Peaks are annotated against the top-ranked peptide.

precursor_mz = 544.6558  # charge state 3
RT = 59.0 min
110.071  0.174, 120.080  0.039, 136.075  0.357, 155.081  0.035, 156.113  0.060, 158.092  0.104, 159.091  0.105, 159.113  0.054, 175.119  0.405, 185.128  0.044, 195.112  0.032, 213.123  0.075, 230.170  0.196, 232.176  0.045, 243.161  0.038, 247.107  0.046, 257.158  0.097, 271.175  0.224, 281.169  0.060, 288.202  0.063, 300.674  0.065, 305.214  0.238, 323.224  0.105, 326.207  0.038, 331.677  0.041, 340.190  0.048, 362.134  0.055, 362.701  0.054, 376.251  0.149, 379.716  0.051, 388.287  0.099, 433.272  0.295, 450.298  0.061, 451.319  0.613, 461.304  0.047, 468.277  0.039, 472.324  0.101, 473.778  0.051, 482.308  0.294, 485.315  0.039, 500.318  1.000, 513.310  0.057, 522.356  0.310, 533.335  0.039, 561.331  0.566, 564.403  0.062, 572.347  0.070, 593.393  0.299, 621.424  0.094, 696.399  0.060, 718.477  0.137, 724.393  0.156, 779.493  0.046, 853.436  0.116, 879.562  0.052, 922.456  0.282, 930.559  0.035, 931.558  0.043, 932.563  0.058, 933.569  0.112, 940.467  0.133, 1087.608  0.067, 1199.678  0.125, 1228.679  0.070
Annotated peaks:
mz,ion
110.07,imm H
159.09,imm W
257.16,b2(2+)
300.67,b3(2+)
305.21,cleaved tag
376.25,b1
451.32,y1
485.32,a2
513.31,b2
564.40,y2
572.35,a3
621.42,y3
718.48,y4
Ranking:
1. [+304.2071]-AHSWQPGIK[+304.2071]	99%
Mods: a TMTpro tag on the N-terminus and a TMTpro tag on K9; Calculated monoisotopic mass: 1630.9441 Da; Precursor error: +0.9 ppm; Intensity explained: 22%; Bond coverage: 7 of 8; Neutral mass: 1630.946 Da
Apparently also in the isolation window: [+304.2071]-QQYESVAAK[+304.2071] (3+, m/z 544.65): y2 522.36, b2 561.33, y3 593.39, b3 724.39, y5 779.49, b4 853.44, b5 940.47

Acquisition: This one is from Mus musculus. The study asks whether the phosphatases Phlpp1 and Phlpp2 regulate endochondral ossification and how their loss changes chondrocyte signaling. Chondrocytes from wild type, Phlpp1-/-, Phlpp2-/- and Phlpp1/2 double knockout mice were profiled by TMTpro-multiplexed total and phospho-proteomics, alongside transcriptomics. Sample conditions: material: chondrocytes; extract: total protein (unenriched); fraction: 02. Proteins were cut into peptides with trypsin. Tandem mass spectra were obtained on Orbitrap Fusion Lumos.